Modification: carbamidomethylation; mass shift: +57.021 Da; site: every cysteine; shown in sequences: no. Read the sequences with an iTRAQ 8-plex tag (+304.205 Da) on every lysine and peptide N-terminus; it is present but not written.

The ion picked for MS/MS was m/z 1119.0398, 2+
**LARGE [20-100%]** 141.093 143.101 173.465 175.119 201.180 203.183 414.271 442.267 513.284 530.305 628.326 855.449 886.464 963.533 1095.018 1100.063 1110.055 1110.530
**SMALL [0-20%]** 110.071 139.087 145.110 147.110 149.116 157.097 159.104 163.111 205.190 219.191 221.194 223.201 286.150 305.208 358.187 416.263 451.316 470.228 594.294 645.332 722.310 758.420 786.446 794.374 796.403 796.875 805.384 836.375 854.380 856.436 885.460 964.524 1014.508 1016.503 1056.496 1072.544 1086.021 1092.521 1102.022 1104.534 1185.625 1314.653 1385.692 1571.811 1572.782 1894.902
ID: HADSVAELGEQIDNLQR with a calcium ion in place of two protons (+37.947 Da) (unlocalised) (probable, 90%)
Measured neutral mass: 2236.065 Da
Interpreted peaks: 110.07 = H immonium, 175.12 = y1+, 286.15 = y2-NH3+, 414.27 = a1+, 416.26 = y3+, 442.27 = b1+, 513.28 = y4-NH3+, 530.31 = y4+, 645.33 = y5+, 758.42 = y6+, 796.88 = b12++, 854.38 = b13++, 886.46 = y7+, 1072.54 = y9+, 1110.06 = precursor-H2O++, 1110.53 = precursor-NH3++, 1185.63 = y10+, 1314.65 = y11+, 1385.69 = y12+, 1571.81 = y14+

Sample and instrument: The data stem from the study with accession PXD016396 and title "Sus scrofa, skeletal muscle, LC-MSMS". The sample under study is from Sus scrofa domesticus. Weaned piglets were fed a control diet (1.31% lysine), a lysine-deficient diet (0.83%), or a lysine-deficient diet followed by rescue with the control level, to test whether satellite cells and the mTORC1 pathway mediate lysine-driven muscle growth. Longissimus dorsi muscle from day 28 was analysed by 8-plex iTRAQ proteomics, with the three diet groups multiplexed in each run. Conditions of this sample: run type: fraction series; strain: Duroc x Landrace x Large White crossbred; material: longissimus dorsi skeletal muscle; multiplexed diets: control (1.31% lysine), lysine deficiency (0.83% lysine), lysine rescue, pooled reference; fraction: 10. Enzyme: trypsin. Spectra were acquired by HCD fragmentation; the instrument was Orbitrap Fusion.